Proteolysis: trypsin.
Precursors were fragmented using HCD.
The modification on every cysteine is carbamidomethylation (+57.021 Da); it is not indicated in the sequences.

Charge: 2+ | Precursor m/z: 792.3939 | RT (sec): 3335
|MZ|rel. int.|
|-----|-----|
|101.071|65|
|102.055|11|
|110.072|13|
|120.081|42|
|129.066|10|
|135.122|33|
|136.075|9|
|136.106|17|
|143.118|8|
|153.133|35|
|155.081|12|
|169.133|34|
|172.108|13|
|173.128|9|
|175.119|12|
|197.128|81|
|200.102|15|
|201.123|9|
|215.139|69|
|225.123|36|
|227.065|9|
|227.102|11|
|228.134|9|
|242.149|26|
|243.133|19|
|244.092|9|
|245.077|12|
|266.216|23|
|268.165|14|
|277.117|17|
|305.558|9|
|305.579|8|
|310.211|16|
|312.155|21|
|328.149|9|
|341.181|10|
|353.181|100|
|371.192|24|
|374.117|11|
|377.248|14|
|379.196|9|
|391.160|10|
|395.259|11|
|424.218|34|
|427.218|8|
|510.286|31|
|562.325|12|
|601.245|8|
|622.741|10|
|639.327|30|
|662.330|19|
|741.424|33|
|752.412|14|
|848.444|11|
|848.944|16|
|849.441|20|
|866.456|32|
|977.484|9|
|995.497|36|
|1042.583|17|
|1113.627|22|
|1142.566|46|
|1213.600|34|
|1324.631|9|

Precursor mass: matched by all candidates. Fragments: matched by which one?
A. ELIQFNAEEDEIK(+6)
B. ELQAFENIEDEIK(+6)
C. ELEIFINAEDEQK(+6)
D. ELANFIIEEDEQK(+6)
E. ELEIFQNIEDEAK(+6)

The answer is B. For the b and y ions, the match counts are 6 for A, 12 for B, 2 for C, 2 for D and 2 for E.

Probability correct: 99%
Assignments: y1 (153.133), y2 (266.216), y3 (395.259), y4 (510.286), y5 (639.327), y6 (752.412), y7 (866.456), y8 (995.497), y9 (1142.566), y10 (1213.600), b2 (243.133), b3 (371.192), y1-18 (135.122), y1-17 (136.106), y3-18 (377.248), y7-18 (848.444), y8-18 (977.484), y11-17 (1324.631), y11-18^2 (662.330), b2-18 (225.123), b3-18 (353.181), b4-18 (424.218), a1 (102.055), a2 (215.139), internal-QA-28 (172.108), internal-QA (200.102), internal-ED-18 (227.065), internal-NI (228.134), internal-LQ (242.149), internal-EN (244.092), internal-ED (245.077), internal-FE (277.117), internal-EDE (374.117), internal-FEN (391.160), imm Q (101.071), imm F (120.081)